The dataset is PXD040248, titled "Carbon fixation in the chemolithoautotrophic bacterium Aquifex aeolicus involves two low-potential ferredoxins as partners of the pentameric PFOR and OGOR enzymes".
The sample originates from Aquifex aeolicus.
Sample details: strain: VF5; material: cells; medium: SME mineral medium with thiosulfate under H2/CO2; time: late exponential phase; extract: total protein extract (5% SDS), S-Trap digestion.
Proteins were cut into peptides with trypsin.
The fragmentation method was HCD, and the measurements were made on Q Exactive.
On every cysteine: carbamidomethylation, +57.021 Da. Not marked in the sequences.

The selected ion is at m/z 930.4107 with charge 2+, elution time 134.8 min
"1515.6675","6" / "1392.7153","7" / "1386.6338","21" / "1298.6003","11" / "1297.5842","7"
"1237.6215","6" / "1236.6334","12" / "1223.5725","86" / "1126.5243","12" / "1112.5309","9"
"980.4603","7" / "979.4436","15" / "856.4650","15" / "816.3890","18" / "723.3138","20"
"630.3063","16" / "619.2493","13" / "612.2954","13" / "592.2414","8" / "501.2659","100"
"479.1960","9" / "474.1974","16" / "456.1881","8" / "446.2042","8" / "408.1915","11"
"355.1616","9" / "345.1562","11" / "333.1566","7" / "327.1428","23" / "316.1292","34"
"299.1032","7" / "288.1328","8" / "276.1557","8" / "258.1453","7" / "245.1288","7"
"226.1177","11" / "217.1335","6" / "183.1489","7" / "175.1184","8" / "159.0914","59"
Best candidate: GTWEYPFYWEPQEK
Estimated confidence: 90%
Modified residues: none
Monoisotopic mass: 1858.8203 Da
Matched intensity: 82%
Bond coverage: 9 of 13
Order not shown by the fragments: G1-W3, P11-Q12, E13-K14
Ions assigned: 276.1557 y2 | 501.2659 y4 | 630.3063 y5 | 816.3890 y6 | 979.4436 y7 | 1126.5243 y8 | 1223.5725 y9 | 612.2954 y9(2+) | 1386.6338 y10 | 1515.6675 y11 | 345.1562 b3 | 474.1974 b4 | 258.1453 y2-18 | 327.1428 b3-18 | 456.1881 b4-18 | 619.2493 b5-18 | 446.2042 a4 | 217.1335 PF-28 internal | 226.1177 PQ internal | 245.1288 PF internal | 288.1328 TW internal | 316.1292 WE internal | 355.1616 EPQ internal | 408.1915 YPF internal | 723.3138 PFYWE internal | 159.0914 imm(W)